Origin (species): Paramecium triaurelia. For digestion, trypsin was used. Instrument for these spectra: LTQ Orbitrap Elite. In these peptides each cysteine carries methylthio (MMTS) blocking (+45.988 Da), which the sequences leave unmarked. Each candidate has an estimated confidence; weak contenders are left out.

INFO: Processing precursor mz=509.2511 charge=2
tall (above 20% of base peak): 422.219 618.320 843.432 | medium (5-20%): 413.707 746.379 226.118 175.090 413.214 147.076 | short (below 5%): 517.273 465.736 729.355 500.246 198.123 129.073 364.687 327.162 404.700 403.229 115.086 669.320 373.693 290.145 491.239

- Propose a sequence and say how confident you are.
  SSPQTNLDR
How sure: confident, 99%
Competing matches: none close

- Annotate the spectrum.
  - 290.145: y2
- 403.229: y3
- 517.273: y4
- 618.320: y5
- 746.379: y6
- 373.693: y6++
- 843.432: y7
- 422.219: y7++
- 465.736: y8++
- 729.355: y6-NH3
- 364.687: y6-H2O++
- 413.214: y7-H2O++
- 413.707: y7-NH3++
- 147.076: a2
- 500.246: prec-H2O++
- 198.123: PQ-CO internal
- 226.118: PQ internal
- 669.320: PQTNLD internal

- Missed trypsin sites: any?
  No, none.

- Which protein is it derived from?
  Uncharacterized protein (POCTA_138.1.T0710179, A0A8S1VPL6, Paramecium octaurelia), residues 368 to 376 (shared; other genes: 3).

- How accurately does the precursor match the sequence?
  The error is -1.0 ppm, given a calculated m/z of 509.2516.

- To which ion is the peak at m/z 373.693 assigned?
  You are looking at y6++ at m/z 373.693, which corresponds to the last 6 residues (QTNLDR), charge 2+.